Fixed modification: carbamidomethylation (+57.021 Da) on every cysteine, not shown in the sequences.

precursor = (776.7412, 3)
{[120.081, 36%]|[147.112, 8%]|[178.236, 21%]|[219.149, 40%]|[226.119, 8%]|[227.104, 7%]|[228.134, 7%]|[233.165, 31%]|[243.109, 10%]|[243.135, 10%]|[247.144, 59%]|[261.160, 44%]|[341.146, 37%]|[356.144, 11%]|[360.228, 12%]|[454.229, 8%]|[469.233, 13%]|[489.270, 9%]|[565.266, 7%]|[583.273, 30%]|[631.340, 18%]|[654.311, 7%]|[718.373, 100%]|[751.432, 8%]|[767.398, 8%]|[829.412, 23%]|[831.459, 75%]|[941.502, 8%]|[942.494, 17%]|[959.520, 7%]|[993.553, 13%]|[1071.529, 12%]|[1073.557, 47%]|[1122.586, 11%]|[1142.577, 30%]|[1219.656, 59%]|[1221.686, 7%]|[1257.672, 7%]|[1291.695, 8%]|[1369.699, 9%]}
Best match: FVLEPQDIEALNQLSEQNIK
Confidence: almost certain
Mods: none
Formula: C103H166N26O35
Calculated mass: 2327.2009 Da
Precursor mass error: +0.4 ppm
Share of listed intensity explained: 72%
Backbone bonds with an ion: 13 of 19
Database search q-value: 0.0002
Protein match: Protein ABHD18 (LOC113502966, A0A7E5WIK8)
Residues: 378-397
Protein's organism: Trichoplusia ni
Stretches of unproven order: F1-V2, P5-D7, E16-I19
Ion assignments: 718.37 y6, 831.46 y7, 247.14 b2, 1073.56 y9, 219.15 a2, 341.15 internal-PQD, 120.08 immonium F, 1142.58 b10, 583.27 internal-PQDIE, 829.41 b7, 631.34 y5, 942.49 b8, 360.23 b3, 1071.53 b9, 243.14 internal-LE, 243.11 internal-NQ, 489.27 b4, 1369.70 b12, 454.23 internal-PQDI, 226.12 internal-PQ, 941.50 y8-H2O, 147.11 y1, 1257.67 y11, 654.31 internal-PQDIEA, 227.10 internal-EP, 228.13 internal-LN, 959.52 y8

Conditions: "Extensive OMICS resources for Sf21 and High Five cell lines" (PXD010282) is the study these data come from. Species in the dataset: Spodoptera frugiperda and Trichoplusia ni. Recorded for this sample: strain: High Five; material: cells; extract: tryptic peptides, high pH reversed-phase prefractionated; method: MaxQuant Andromeda peak list, HCD FTMS. For digestion, trypsin was used. The peak lists were processed by MaxQuant, which moves fragments of known charge to their 1+ m/z.